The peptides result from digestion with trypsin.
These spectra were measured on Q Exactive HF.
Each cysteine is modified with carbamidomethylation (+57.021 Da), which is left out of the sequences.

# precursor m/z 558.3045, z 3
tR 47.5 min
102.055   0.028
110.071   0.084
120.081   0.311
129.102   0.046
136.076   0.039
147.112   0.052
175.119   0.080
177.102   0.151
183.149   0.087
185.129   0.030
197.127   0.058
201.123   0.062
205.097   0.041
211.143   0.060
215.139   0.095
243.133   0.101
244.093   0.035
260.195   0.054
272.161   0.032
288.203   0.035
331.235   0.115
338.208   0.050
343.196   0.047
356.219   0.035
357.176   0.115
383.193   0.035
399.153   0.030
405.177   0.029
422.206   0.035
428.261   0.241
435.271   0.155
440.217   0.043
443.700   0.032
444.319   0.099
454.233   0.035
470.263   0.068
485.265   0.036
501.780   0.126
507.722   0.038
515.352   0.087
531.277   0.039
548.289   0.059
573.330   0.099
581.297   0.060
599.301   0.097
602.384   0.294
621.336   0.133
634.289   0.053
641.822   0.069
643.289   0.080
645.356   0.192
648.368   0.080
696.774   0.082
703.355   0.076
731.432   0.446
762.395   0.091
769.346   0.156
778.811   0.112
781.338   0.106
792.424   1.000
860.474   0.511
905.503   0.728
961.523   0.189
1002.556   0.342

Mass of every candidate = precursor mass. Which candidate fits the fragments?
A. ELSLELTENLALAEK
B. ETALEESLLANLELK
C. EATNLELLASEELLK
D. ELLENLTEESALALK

The answer is ELLENLTEESALALK, option D. Totals of matched b and y ions: 2 for A, 2 for B, 2 for C and 13 for D.

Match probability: 0.99
Fragment annotation:
  860.474 y8
  731.432 y7
  602.384 y6
  961.523 y9
  331.235 y3
  357.176 LEN internal
  243.133 b2
  444.319 y4
  599.301 b5
  215.139 a2
  515.352 y5
  470.263 LLEN internal
  581.297 b5-H2O
  260.195 y2
  147.112 y1
  338.208 b3-H2O
  343.196 SALA internal
  129.102 y1-H2O
  485.265 b4
  356.219 b3
  272.161 SAL internal
  102.055 a1